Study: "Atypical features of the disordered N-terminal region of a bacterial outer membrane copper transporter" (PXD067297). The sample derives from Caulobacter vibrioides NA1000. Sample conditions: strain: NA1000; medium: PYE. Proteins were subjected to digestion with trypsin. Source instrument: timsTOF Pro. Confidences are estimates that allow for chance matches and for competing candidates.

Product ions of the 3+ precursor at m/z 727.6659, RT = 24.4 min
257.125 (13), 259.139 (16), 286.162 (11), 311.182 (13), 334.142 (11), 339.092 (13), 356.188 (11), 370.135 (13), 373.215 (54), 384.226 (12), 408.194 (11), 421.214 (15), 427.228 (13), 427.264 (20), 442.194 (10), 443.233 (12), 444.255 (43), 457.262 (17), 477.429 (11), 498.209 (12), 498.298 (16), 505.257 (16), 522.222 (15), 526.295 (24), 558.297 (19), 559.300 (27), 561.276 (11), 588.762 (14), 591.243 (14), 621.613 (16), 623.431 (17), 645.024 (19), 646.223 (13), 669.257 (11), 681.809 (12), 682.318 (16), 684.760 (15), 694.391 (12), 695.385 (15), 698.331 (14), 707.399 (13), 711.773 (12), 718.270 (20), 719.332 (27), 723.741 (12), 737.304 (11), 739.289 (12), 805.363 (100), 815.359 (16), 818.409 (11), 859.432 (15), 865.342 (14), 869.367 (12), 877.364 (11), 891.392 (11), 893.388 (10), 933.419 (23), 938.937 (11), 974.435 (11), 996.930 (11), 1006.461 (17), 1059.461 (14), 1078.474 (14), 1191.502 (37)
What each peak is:
| m/z | ion |
|---|---|
| 805.363 | y7 |
| 373.215 | y3 |
| 444.255 | y4 |
| 1191.502 | y11 |
| 526.295 | b7 |
| 933.419 | y8 |
| 558.297 | y5 |
| 498.298 | a7 |
| 259.139 | y2-NH3 |
| 859.432 | b10 |
| 1059.461 | y10-H2O |
| 427.228 | y4-NH3 |
| 694.391 | b9-H2O |
| 334.142 | SVM[Oxidation] internal |
| 996.930 | y20-H2O^2+ |
| 356.188 | b5 |
First choice: AVAGGVASVM[Oxidation]MNSGQSC[Carbamidomethyl]NAPTR, probability 50%; AVGGGIASVM[Oxidation]MNSGQSC[Carbamidomethyl]NAPTR, probability 35%; AVAGGVASVMM[Oxidation]NSGQSC[Carbamidomethyl]NAPTR, probability 5%
Observed mass: 2179.976 Da